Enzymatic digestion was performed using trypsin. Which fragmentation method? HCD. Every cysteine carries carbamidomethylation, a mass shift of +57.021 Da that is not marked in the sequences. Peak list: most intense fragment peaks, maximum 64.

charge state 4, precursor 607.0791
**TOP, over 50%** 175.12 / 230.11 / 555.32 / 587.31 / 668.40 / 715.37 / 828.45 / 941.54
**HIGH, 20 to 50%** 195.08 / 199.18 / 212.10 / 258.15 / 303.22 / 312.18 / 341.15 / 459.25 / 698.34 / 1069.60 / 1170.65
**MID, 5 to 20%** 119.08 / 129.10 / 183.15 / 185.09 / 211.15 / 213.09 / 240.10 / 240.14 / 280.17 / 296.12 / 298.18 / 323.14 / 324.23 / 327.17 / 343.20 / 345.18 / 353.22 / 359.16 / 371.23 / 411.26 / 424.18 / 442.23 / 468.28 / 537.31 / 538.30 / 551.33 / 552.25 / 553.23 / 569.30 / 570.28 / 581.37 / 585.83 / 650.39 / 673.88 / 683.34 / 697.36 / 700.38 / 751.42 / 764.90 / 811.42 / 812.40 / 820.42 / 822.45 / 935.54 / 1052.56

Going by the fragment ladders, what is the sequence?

The neutral mass calculated from the precursor m/z 607.0791 and charge 4+ is 2424.287 Da.

y series, C-terminal residue first, counted from water plus a proton (19.018):
y1 175.12: +156.10 = R
y2 312.18: +137.06 = H
y3 459.25: +147.07 = F
y4 587.31: +128.06 = Q
y5 715.37: +128.06 = Q
y6 828.45: +113.08 = L/I
y7 941.54: +113.09 = L/I
y8 1069.60: +128.06 = Q
y9 1170.65: +101.05 = T
From: last y ion; to: whole peptide (MH+); difference: 1254.64 = an unresolved gap

b series | from N-terminus | start H+ (1.007):
b2 258.15: +257.14 = possibly E + K, or R + T (order not shown)
b3 345.18: +87.03 = S
b4 442.23: +97.05 = P
b5 555.32: +113.09 = L/I
b6 668.40: +113.08 = L/I

b 668.40 plus y 1170.65 differs from the neutral mass plus two protons by 587.25 = an unresolved gap

Sequence with mass gaps: [257.14 Da]SPLL[587.25 Da]TQLLQQFHR. L = Leu or Ile.

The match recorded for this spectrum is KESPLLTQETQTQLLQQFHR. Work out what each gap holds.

- KE: calculated 257.138, observed 257.14
- TQETQ: calculated 587.255, observed 587.25
Total: 2424.276 Da calculated, 2424.287 Da from the precursor.

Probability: 99%
Annotation:
m/z 175.12: y1+
m/z 183.15: internal PL-CO
m/z 185.09: internal SP
m/z 211.15: internal PL
m/z 212.10: internal TQ-H2O
m/z 230.11: internal TQ
m/z 240.14: b2-H2O+
m/z 258.15: b2+
m/z 280.17: internal SPL-H2O
m/z 298.18: internal SPL
m/z 312.18: y2+
m/z 324.23: internal PLL
m/z 327.17: b3-H2O+
m/z 341.15: internal TQE-H2O
m/z 343.20: internal LTQ
m/z 345.18: b3+
m/z 359.16: internal TQE
m/z 411.26: internal SPLL
m/z 442.23: b4+
m/z 459.25: y3+
m/z 537.31: b5-H2O+
m/z 555.32: b5+
m/z 569.30: y4-H2O+
m/z 570.28: y4-NH3+
m/z 585.83: y9++
m/z 587.31: y4+
m/z 650.39: b6-H2O+
m/z 668.40: b6+
m/z 698.34: y5-NH3+
m/z 700.38: y11++
m/z 715.37: y5+
m/z 764.90: y12++
m/z 811.42: y6-NH3+
m/z 820.42: y13-NH3++
m/z 828.45: y6+
m/z 941.54: y7+
m/z 1052.56: y8-NH3+
m/z 1069.60: y8+
m/z 1170.65: y9+